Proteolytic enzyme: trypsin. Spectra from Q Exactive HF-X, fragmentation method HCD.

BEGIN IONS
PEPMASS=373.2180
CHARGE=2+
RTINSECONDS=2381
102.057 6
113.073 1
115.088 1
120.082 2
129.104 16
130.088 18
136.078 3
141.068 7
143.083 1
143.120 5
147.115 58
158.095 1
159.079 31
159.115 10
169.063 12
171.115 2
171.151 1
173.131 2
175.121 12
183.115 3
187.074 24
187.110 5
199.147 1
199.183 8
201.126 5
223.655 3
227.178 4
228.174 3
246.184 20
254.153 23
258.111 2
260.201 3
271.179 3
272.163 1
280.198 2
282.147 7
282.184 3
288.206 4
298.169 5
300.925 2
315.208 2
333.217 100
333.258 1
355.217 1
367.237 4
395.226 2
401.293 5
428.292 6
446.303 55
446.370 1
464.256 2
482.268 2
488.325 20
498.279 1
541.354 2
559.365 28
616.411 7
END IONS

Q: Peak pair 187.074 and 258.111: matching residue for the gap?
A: Gap: 71.037 | Match: alanine (A) | Residue mass: 71.037

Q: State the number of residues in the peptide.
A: Residues: 7.

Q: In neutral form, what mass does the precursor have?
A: Taking the proton mass 1.00728 off the m/z and then multiplying by 2 gives 744.421 Da.

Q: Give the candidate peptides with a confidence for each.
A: DAASLLR, probability 99%

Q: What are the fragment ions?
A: 159.08: a2 | 559.37: y5 | 187.07: b2 | 254.15: int(ASL-H2O) | 488.33: y4 | 175.12: y1 | 169.06: b2-H2O | 401.29: y3 | 288.21: y2 | 271.18: y2-NH3 | 258.11: b3 | 541.35: y5-H2O | 272.16: int(ASL) | 158.10: y1-NH3

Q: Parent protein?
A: Glucosamine-6-phosphate deaminase (CKN69_12065, A0A7Z8CWV5, Carnobacterium divergens), residues 229 to 235 (other genes whose proteins hold it: 2).

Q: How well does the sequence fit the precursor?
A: Compared with the calculated m/z (373.2138), the error amounts to +11.3 ppm.

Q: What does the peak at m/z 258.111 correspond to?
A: m/z 258.111: b3, the first 3 residues (DAA), charge 1+.